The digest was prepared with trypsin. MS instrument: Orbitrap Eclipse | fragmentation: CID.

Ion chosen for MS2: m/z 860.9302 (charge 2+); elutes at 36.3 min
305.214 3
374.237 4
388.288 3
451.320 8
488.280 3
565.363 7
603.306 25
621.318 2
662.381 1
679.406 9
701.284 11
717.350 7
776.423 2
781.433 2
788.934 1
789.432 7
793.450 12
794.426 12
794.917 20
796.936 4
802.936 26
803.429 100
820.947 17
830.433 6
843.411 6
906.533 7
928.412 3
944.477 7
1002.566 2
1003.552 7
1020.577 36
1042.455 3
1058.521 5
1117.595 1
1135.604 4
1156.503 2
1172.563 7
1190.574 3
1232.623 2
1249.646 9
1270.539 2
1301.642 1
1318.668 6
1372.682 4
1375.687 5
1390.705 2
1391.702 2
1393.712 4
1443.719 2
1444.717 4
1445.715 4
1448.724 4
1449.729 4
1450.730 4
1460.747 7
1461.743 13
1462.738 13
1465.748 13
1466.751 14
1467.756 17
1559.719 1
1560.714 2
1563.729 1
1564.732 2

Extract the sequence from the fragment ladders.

Since the precursor at m/z 860.9302 has charge 2+, its neutral mass is 1719.846 Da.

y series, reading in from the C-terminus, initial value water plus a proton (19.018):
y1 451.320: +432.302 = K(+304.21)
y2 565.363: +114.043 = N
y3 679.406: +114.043 = N
y4 793.450: +114.044 = N
y5 906.533: +113.083 = L/I
y6 1020.577: +114.044 = N
y7 1135.604: +115.027 = D
y8 1249.646: +114.042 = N
The whole peptide (MH+) lies 471.21 above the last y ion, matching S(+79.97) with the terminal +304.21

b series from the N-terminal end, starting value H+ (1.007):
b ion 701.284: +700.277 = residues left unassigned
b ion 928.412: +227.128 = a mass that would fit A + R, or L/I + N, or Q + V
b ion 1042.455: +114.043 = N
b ion 1156.503: +114.048 = N
b ion 1270.539: +114.036 = N
From the last b ion up to MH+ less water: 432.30 = K(+304.21)

Sequence matched: [+304.2071]-S[+79.9663]NDNLNNNK[+304.2071] (theoretical mass 1719.844 Da). The steps do not tell L from I, so the letters chosen there are not shown by the ladders.

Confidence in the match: 99%
Ions assigned: y6 at 1020.577, b3-H3PO4 at 603.306, y4 at 793.450, b3 at 701.284, y3 at 679.406, y8 at 1249.646, y1 at 451.320, b8-H3PO4 at 1172.563, y2 at 565.363, y5 at 906.533, b6-H3PO4 at 944.477, b4-H3PO4 at 717.350, y6-NH3 at 1003.552, b5-H3PO4 at 830.433, b7-H3PO4 at 1058.521, y7 at 1135.604, b5 at 928.412, intact tag at 305.214, b2-H3PO4 at 488.280, b6 at 1042.455, y4-NH3 at 776.423, b7 at 1156.503, b8 at 1270.539, y8-NH3 at 1232.623, y3-NH3 at 662.381, y7-H2O at 1117.595